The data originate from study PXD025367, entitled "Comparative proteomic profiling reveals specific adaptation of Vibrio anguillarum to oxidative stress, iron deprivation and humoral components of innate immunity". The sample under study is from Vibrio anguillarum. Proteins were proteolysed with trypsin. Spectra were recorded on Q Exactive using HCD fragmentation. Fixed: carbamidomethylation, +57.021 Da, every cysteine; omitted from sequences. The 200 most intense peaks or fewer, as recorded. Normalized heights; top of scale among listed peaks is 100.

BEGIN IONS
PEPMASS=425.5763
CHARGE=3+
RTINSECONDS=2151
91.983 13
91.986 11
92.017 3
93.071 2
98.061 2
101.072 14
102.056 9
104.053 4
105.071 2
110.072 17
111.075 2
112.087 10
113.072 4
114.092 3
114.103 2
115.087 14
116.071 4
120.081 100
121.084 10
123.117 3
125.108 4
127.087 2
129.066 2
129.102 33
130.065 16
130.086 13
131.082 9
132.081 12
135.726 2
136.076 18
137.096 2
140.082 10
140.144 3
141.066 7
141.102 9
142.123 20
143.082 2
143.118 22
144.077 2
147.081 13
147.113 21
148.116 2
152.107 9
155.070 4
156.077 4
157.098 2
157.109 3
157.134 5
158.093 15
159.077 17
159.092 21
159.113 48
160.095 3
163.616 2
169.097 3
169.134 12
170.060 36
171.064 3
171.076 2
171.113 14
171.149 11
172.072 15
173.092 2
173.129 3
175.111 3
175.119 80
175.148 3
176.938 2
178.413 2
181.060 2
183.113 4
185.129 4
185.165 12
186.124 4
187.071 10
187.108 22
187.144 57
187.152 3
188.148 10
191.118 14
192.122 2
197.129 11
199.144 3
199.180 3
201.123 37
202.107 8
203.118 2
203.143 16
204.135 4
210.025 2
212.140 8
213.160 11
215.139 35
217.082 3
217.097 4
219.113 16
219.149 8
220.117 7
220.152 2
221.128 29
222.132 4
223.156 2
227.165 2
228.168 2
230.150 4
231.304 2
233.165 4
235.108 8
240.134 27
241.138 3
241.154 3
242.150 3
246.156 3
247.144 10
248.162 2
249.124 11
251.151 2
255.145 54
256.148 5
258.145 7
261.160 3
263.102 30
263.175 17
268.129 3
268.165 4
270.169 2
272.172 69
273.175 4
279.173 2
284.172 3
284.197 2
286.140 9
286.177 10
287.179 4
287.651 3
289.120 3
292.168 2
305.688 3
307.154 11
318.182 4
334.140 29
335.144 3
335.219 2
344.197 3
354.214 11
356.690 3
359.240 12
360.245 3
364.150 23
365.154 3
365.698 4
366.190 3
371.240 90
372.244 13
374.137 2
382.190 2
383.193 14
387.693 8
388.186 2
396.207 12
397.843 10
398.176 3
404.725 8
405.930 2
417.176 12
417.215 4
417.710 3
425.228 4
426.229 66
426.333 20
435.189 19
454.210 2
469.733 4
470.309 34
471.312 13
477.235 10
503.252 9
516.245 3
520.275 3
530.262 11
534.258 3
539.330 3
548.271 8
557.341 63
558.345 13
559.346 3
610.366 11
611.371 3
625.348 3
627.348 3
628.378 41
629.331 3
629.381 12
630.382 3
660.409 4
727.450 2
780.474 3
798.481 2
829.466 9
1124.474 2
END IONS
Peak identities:
immonium F: 120.08
y3: 371.24
y1: 175.12
y2: 272.17
y5: 557.34
a2: 187.14
y2-NH3: 255.15
internal SV-CO: 159.11
y6: 628.38
b2: 215.14
y4: 470.31
internal FD: 263.10
internal TF-CO: 221.13
internal FDA: 334.14
internal VAS-H2O: 240.13
internal TFD: 364.15
internal AV-CO: 143.12
internal SV: 187.11
internal TFDA: 435.19
internal AS: 159.08
y1-NH3: 158.09
internal AV: 171.11
y5 iso1: 558.35
y4 iso1: 471.31
y3 iso1: 372.24
y6 iso1: 629.38
b5-H2O: 530.26
y3-NH3: 354.21
b2-H2O: 197.13
internal VV-CO: 171.15
y6-H2O: 610.37
internal TF: 249.12
internal DA: 187.07
immonium F iso1: 121.08
immonium R-NH3: 112.09
a2 iso1: 188.15
internal SVV: 286.18
b4: 477.24
internal DAV: 286.14
internal AS-CO: 131.08
b5: 548.27
internal FD-CO: 235.11
internal AS-H2O: 141.07
internal VAS: 258.15
y2-NH3 iso1: 256.15
internal TF-CO iso1: 222.13
y2 iso1: 273.18
internal SVV-H2O: 268.17
y3++: 186.12
internal SVV iso1: 287.18
y6-H2O++: 305.69
y1-H2O: 157.11
y5-H2O: 539.33
a5: 520.28
y5 iso2: 559.35
internal VV: 199.14
internal AVA: 242.15
internal SV-H2O: 169.10
internal VAS-H2O iso1: 241.14
b3-H2O: 344.20
b6-H2O: 629.33
y6 iso2: 630.38
internal FDA iso1: 335.14
y6-H2O iso1: 611.37
y8-H2O: 780.47
internal TFD iso1: 365.15
y5-H2O++: 270.17
y8: 798.48
y5++: 279.17
y7: 727.45
Assignment: LTFDAVASVVPR
Est. probability: 99%
PTMs: none; Molecular formula: C58H95N15O17; Calculated mass: 1273.7030 Da; Intensity explained: 57%; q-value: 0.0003; Neutral mass: 1273.707 Da